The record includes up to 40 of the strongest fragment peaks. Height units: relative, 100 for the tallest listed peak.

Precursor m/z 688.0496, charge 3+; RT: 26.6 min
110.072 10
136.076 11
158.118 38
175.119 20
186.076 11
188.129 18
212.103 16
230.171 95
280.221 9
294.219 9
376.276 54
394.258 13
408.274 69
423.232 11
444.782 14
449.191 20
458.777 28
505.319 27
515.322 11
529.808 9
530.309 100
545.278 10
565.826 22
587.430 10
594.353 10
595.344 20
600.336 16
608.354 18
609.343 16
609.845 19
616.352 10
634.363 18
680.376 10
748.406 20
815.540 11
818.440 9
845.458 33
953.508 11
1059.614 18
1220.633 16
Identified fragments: 212.103: int PN; 230.171: whole tag; 294.219: b1^2+; 376.276: y1; 408.274: b3^2+; 423.232: y5^2+; 505.319: y2; 530.309: b5^2+; 565.826: b6^2+; 587.430: b1; 600.336: b7-18^2+; 609.343: b7^2+; 609.845: b7^2+ 13C; 616.352: y3-18; 634.363: y3; 748.406: y4; 815.540: b3; 845.458: y5; 1059.614: b5
Interpretation: [+229.1629]-K[+229.1629]LDEDASPNEEK[+229.1629]
Probability correct: 99%
PTMs: a TMT 6/10/11-plex tag on the N-terminus, a TMT 6/10/11-plex tag on K1 and a TMT 6/10/11-plex tag on K12 | Theoretical neutral mass: 2061.1198 Da | Error: +3.4 ppm | Intensity explained: 65% | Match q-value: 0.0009 | From protein: Kinesin light chain (Klc2, Q91YS4) | Protein positions: 145-156 | Species: Mus musculus | Observed mass: 2061.127 Da | Residues the ladder does not order: L2-D3, E4-D5

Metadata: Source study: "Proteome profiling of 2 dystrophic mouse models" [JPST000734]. The biological source of the sample is Mus musculus. Sample conditions: strain: C57BL/6 background; material: tibialis anterior muscle; health: mixed: healthy and Duchenne muscular dystrophy models; multiplexed genotypes: wild type, mdx, mdx52 (3 mice each); fraction: IEF fraction 32. The peptides come from proteins digested with trypsin. Measured on Q Exactive (HCD).